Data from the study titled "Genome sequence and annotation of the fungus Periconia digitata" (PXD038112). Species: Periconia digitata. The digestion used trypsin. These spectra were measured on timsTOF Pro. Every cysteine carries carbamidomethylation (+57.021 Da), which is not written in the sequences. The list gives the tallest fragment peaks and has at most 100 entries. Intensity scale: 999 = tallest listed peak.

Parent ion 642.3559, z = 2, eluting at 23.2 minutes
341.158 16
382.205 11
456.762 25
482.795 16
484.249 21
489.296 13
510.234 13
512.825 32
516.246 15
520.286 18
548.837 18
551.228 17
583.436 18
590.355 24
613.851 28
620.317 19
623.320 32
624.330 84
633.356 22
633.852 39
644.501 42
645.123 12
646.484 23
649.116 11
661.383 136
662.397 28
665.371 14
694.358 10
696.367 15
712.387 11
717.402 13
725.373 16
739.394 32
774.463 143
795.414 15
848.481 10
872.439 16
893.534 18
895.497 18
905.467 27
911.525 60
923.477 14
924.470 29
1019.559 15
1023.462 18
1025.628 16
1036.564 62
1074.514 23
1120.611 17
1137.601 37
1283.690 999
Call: GMALHIATQLTK
Assignment confidence: 99%
Error: -7.4 ppm
Cleavages seen: 9 of 11
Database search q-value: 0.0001
From protein: NEDD8-activating enzyme E1 regulatory subunit (PDIGIT_LOCUS5538, A0A9W4UA82)
Organism: Periconia digitata
Residues whose order the peaks leave open: M2-L4
Labelled peaks: 489.30 -> y4 | 590.36 -> y5 | 613.85 -> y11++ | 623.32 -> b6 | 633.36 -> precursor-H2O++ | 633.85 -> precursor-NH3++ | 661.38 -> y6 | 694.36 -> b7 | 774.46 -> y7 | 795.41 -> b8 | 893.53 -> y8-H2O | 905.47 -> b9-H2O | 911.53 -> y8 | 923.48 -> b9 | 1036.56 -> b10 | 1137.60 -> b11